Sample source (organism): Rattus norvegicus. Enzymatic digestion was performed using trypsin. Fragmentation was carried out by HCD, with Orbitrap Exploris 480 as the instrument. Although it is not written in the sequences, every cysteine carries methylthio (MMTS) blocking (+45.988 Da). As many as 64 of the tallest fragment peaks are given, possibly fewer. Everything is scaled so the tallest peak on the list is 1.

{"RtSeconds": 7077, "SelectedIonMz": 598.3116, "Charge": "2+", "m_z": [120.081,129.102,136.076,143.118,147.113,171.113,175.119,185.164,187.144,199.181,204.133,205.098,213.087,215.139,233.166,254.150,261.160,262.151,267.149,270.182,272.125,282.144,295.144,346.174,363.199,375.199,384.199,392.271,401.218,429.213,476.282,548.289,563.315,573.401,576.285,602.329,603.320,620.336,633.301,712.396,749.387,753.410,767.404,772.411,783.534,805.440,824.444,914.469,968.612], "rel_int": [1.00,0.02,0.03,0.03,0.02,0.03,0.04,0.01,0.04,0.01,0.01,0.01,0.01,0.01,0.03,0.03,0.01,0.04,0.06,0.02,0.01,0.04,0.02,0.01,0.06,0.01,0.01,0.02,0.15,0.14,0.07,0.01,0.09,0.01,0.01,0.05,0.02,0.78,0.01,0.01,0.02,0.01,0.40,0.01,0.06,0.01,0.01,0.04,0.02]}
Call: [-17.0265]-QGLFFGSLTSR (confidence 0.99)
Modifications: cyclisation to pyroglutamate on the N-terminus | Formula: C55H82N14O16 | Theoretical neutral mass: 1194.6033 Da | Explained intensity: 89% | Backbone bonds with an ion: 8 of 10 | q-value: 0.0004
Fragment matches: immonium F 120.081; y1 175.119; int LT-CO 187.144; int FG 205.098; int LT 215.139; int LF-CO 233.166; a3 254.150; int LF 261.160; y2 262.151; int FF-CO 267.149; b3 282.144; int FF 295.144; y3-NH3 346.174; y3 363.199; y7-H2O 2+ 375.199; a4 401.218; b4 429.213; y4 476.282; a5 548.289; y5 563.315; b5 576.285; y6-H2O 602.329; y6 620.336; b6 633.301; y7-H2O 749.387; y7 767.404; y8 914.469
Another precursor seems to contribute: VAVLGASGGIGQPLSLLLK/3 at m/z 598.37, with y1 147.113; b2 171.113; b3 270.182; b9 712.396; y7 783.534; y9 968.612